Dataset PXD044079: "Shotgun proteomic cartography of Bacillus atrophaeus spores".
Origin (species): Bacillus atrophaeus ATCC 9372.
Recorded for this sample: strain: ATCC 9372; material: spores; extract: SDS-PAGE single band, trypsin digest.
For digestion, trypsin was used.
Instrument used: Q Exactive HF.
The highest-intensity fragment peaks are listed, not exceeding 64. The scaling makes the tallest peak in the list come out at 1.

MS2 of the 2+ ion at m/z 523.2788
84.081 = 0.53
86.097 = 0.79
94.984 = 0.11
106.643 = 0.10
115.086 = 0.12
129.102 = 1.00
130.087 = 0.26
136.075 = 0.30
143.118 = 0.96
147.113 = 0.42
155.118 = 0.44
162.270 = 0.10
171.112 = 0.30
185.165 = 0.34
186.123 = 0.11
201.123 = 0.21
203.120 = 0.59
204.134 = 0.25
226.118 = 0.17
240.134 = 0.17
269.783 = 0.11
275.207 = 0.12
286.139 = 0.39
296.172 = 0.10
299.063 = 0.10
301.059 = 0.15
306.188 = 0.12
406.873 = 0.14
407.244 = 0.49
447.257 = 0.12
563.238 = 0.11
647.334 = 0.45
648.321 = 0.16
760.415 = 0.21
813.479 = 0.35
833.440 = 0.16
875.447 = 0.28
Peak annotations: y1 (147.11), y2 (204.13), y4 (447.26), y6 (647.33), y7 (760.42), y8 (875.45), b2 (171.11), b3 (286.14), y1-H2O (129.10), y1-NH3 (130.09), y2-H2O (186.12), a2 (143.12), imm. K-NH3 (84.08), imm. L/I (86.10)
Peptide: GIDLAEKDGK
Probability correct: 0.99
Molecular formula: C44H76N12O17 | Calculated mass: 1044.5451 Da | Share of listed intensity explained: 56% | Cleavages seen: 6 of 9 | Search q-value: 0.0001 | Measured neutral mass: 1044.543 Da | Stretches of unproven order: G1-I2, A5-E6, K7-D8